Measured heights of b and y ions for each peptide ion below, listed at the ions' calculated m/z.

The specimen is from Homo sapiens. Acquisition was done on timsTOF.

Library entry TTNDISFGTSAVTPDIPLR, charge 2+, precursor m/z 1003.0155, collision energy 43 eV
317.146 54 b3
385.256 79 y3
432.173 100 b4
498.340 26 y4
545.257 31 b5
632.289 36 b6
710.420 58 y6
779.357 28 b7
811.467 28 y7
836.378 41 b8
910.536 27 y8
937.426 52 b9
981.573 64 y9
1024.458 42 b10
1068.605 21 y10
1095.495 24 b11
1194.564 61 b12
1226.674 17 y12
1295.611 19 b13
1373.742 30 y13
1460.774 18 y14
1507.691 19 b15

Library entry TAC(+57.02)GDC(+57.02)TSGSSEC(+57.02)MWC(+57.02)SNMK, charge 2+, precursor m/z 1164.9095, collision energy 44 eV
505.171 63 b5
639.259 45 y5
766.249 61 b7
825.338 100 y6
853.281 37 b8
956.379 30 y7
1504.481 35 b14

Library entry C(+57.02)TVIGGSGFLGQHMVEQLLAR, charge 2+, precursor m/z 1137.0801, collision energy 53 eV
246.156 57 y2
359.240 75 y3
361.154 62 b3
472.324 83 y4
474.238 37 b4
600.383 37 y5
675.313 45 b7
729.425 100 y6
828.494 72 y7
992.487 19 b10
1096.593 56 y9
1281.673 27 y11
1314.626 43 b13
1445.666 32 b14

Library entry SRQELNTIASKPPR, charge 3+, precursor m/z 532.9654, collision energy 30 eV
249.163 30 y4^2+
272.172 23 y2
292.679 37 y5^2+
328.198 25 y6^2+
364.688 57 b6^2+
369.224 81 y3
384.740 38 y7^2+
415.212 38 b7^2+
471.754 27 b8^2+
497.319 45 y4
501.242 29 b4
507.272 54 b9^2+
584.352 76 y5
614.326 37 b5
655.389 99 y6
663.362 30 b12^2+
728.369 56 b6
768.473 15 y7
829.416 100 b7
942.500 20 b8
983.563 8 y9
1013.537 17 b9
1100.569 8 b10
1228.664 15 b11

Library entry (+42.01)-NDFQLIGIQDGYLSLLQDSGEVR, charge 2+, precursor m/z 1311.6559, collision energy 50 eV
403.230 43 y3
419.156 30 b3
547.215 84 b4
547.283 100 y5
660.299 47 b5
662.310 47 y6
773.383 67 b6
790.369 30 y7
830.404 38 b7
903.453 47 y8
943.488 48 b8
1016.537 29 y9
1071.547 43 b9
1216.653 22 y11
1243.595 47 b11
1406.659 26 b12

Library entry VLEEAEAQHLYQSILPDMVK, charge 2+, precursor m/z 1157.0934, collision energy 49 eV
589.301 74 y5
671.325 52 b6
702.385 56 y6
815.470 44 y7
1030.560 30 y9
1120.563 81 b10
1193.623 100 y10
1283.627 30 b11
1306.708 42 y11

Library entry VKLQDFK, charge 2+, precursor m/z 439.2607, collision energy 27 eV
294.181 21 y2
341.255 15 b3
409.208 24 y3
537.267 15 y4
584.340 11 b5
650.351 100 y5
731.409 10 b6
778.446 36 y6

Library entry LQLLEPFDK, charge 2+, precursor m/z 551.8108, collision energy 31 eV
355.234 44 b3
409.208 55 y3
468.318 64 b4
506.261 80 y4
635.304 43 y5
748.388 100 y6
861.472 61 y7

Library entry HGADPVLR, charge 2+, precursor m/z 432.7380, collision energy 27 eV
381.152 28 b4
484.324 100 y4
577.273 19 b6
599.351 27 y5
670.388 68 y6
727.410 52 y7